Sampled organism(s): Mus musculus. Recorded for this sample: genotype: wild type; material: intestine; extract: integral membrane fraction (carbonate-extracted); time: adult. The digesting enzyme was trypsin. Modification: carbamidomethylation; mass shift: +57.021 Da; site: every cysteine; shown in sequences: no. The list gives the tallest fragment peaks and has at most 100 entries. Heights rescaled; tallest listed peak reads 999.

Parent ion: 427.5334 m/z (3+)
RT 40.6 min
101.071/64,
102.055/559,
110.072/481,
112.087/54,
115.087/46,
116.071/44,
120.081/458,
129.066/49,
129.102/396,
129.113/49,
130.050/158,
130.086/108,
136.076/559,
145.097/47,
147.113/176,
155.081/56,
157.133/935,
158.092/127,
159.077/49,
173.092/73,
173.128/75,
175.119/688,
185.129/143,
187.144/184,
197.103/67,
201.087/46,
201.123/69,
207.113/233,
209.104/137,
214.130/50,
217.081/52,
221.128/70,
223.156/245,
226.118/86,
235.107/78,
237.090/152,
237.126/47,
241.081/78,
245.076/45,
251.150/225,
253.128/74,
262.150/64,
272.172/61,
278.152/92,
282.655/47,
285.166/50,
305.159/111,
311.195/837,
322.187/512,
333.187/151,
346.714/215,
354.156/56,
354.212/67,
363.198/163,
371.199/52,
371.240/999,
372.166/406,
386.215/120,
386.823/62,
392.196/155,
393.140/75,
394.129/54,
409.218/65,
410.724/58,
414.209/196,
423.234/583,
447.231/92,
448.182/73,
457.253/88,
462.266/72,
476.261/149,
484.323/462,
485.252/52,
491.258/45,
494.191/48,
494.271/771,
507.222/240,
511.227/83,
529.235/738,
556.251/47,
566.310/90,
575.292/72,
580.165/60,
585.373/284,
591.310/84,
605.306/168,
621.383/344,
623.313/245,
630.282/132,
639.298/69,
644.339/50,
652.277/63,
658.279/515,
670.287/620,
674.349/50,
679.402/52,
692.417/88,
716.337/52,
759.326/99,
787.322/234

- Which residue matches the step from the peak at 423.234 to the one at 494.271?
  The distance between the peaks is 71.037, which fits the residue mass of alanine (A), 71.037.

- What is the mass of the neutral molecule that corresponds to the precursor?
  M = (m/z − 1.00728) × 3 = 1279.578 Da.

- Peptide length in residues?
  Its length is 11 residues.

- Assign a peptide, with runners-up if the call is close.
  GRAEDEEATFR
Confidence in the match: 99%

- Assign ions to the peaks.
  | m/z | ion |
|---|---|
| 102.055 | imm(E) |
| 112.087 | imm(R-NH3) |
| 120.081 | imm(F) |
| 129.113 | imm(R) |
| 158.092 | y1-NH3 |
| 175.119 | y1 |
| 197.103 | b2-NH3 |
| 214.130 | b2 |
| 285.166 | b3 |
| 305.159 | y2-NH3 |
| 322.187 | y2 |
| 386.215 | a4 |
| 414.209 | b4 |
| 423.234 | y3 |
| 476.261 | y4-H2O |
| 494.271 | y4 |
| 511.227 | b5-H2O |
| 529.235 | b5 |
| 605.306 | y5-H2O |
| 623.313 | y5 |
| 630.282 | a6 |
| 658.279 | b6 |
| 759.326 | a7 |
| 787.322 | b7 |

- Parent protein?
  Small integral membrane protein 24 (Smim24, Q0VG18), residues 59 to 69.